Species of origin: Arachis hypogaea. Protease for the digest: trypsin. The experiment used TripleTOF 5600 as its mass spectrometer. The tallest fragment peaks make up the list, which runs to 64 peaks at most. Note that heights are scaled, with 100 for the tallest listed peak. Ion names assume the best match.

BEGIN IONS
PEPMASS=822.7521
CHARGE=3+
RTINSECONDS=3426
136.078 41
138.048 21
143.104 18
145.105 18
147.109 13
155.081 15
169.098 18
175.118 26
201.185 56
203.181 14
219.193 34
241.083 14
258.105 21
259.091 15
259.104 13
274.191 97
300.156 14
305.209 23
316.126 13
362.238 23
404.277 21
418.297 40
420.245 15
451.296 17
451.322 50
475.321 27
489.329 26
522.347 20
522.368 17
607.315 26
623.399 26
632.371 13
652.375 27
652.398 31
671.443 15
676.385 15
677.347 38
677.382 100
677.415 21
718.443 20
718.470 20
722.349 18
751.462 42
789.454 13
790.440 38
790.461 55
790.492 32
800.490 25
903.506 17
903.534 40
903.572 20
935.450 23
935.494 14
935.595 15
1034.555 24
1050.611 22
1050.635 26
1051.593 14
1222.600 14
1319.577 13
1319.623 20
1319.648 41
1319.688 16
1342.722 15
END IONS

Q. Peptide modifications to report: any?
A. Yes (an iTRAQ 8-plex tag on the N-terminus).

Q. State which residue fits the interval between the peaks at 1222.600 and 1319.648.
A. The spacing of 97.048 matches proline (P), whose residue mass is 97.053.

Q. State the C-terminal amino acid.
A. The residue is arginine (R).

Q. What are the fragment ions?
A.
b_4	677.382
y_2	274.191
b_5	790.461
y_12	1319.648
b_6	903.534
b_2	475.321
y_5	607.315
y_1	175.118
b_7	1034.555
cleaved tag	305.209
b_1	362.238
y_8	935.450
y_6	722.349
y_11	1222.600

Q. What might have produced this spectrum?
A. [iTRAQ8plex]-GISDIIMIPGMVNVDFADVR, probability 0.99
Looks chimeric with: [iTRAQ8plex]-LAYVALDYEQELETAK[iTRAQ8plex] (3+, m/z 822.10): y_1 451.322, b_2 489.329, y_3 623.399, b_3 652.398, b_4 751.462, b_6 935.595, b_7 1050.611, b_9 1342.722